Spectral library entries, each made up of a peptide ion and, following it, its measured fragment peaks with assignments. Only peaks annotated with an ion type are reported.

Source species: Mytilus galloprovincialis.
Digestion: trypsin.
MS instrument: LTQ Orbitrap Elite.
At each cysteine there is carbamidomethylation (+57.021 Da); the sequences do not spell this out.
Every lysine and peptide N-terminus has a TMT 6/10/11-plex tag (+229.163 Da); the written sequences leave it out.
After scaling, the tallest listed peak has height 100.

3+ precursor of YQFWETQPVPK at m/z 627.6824
- 102.055,12 "imm E"
- 120.081,9 "imm F"
- 136.076,16 "imm Y"
- 159.092,25 "imm W"
- 230.170,31 "whole tag"
- 376.277,22 "y1"
- 393.234,6 "b1"
- 473.329,100 "y2"
- 521.290,23 "b2"
- 640.365,14 "a3"
- 668.361,44 "b3"
- 669.447,17 "y4"
- 854.431,10 "b4"
Confidence in the match: 99%

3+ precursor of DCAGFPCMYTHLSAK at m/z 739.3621
- 110.070,72 "imm H"
- 120.081,39 "imm F"
- 136.076,33 "imm Y"
- 230.170,63 "whole tag"
- 376.276,18 "y1"
- 534.345,85 "y3"
- 576.265,9 "b3"
- 633.288,57 "b4"
- 647.429,37 "y4"
- 752.358,18 "a5"
- 780.354,100 "b5"
- 784.485,15 "y5"
- 1009.438,22 "a7"
- 1037.432,44 "b7"
- 1048.587,19 "y7"
Confidence in the match: 99%